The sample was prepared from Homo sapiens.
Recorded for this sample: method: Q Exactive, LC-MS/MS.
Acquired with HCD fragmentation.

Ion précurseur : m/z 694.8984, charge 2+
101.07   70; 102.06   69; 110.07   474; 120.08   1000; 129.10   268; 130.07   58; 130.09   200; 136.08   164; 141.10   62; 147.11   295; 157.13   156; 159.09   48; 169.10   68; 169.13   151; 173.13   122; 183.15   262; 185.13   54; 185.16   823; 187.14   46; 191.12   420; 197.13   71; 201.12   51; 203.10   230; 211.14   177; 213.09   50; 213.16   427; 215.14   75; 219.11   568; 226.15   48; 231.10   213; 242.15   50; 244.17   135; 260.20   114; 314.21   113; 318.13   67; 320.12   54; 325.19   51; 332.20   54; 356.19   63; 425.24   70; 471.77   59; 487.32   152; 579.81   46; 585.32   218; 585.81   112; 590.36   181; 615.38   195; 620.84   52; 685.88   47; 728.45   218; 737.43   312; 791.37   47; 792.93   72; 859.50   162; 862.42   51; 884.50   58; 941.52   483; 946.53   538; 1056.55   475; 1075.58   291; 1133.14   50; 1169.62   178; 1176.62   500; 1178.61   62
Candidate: VLTESMIQNLIK - firm
Elemental formula: C61H109N15O19S
Precursor error: +5.6 ppm
Share of listed intensity explained: 37%
Source protein: Protein diaphanous homolog 1 (DIAPH1, O60610)
Organism: Homo sapiens
Observed mass: 1387.782 Da
Residues the ladder does not order: V1-L2, M6-I7, N9-L10
Marked peaks:
101.07: immonium Q
102.06: immonium E
129.10: y1-H2O
130.09: y1-NH3
147.11: y1
185.16: a2
213.16: b2
260.20: y2
314.21: b3
318.13: internal TES
356.19: internal IQN
425.24: b4-H2O
487.32: y4
579.81: y10-H2O(2+)
615.38: y5
859.50: y7
946.53: y8
1075.58: y9
1176.62: y10
Apparently also in the isolation window: FALDGFFSSIRK/2 at m/z 694.37, with b2 219.11, b3 332.20, y5 590.36, y7 884.50, y8 941.52, y9 1056.55